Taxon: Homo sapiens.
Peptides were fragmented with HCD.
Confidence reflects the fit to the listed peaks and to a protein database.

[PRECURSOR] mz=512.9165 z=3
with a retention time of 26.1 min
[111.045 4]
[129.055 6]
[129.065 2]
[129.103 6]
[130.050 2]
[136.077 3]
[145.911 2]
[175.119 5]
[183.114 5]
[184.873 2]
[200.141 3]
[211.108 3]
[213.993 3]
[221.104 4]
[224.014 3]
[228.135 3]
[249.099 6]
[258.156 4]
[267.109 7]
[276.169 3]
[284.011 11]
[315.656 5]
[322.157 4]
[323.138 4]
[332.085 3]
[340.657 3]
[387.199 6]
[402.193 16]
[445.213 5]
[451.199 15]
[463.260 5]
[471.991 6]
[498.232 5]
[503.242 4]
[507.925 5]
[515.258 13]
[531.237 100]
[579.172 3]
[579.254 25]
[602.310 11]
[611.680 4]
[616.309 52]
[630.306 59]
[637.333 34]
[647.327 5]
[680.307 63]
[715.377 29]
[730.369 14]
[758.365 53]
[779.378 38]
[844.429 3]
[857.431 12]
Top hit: RNMEVQVTQEM(ox)R, probability 99%
Formula: C60H105N21O22S2
Theoretical neutral mass: 1535.7184 Da
Mass error: +6.0 ppm
Intensity explained: 78%
Source protein: C-Jun-amino-terminal kinase-interacting protein 3 (MAPK8IP3, Q9UPT6)
Location: 315-326
Measured neutral mass: 1535.728 Da
Order not shown by the fragments: R1-M3
Labelled peaks:
  175.119 y1
  200.141 int. VQ-CO
  228.135 int. VQ
  258.156 y2-CH4SO
  315.656 b5++
  322.157 y2
  340.657 y5++
  387.199 y3-CH4SO
  402.193 b3
  445.213 y7-H2O++
  451.199 y3
  503.242 a4
  515.258 y4-CH4SO
  531.237 b4
  579.254 y4
  602.310 a5
  616.309 y5-CH4SO
  630.306 b5
  680.307 y5
  715.377 y6-CH4SO
  730.369 a6
  758.365 b6
  779.378 y6
  857.431 b7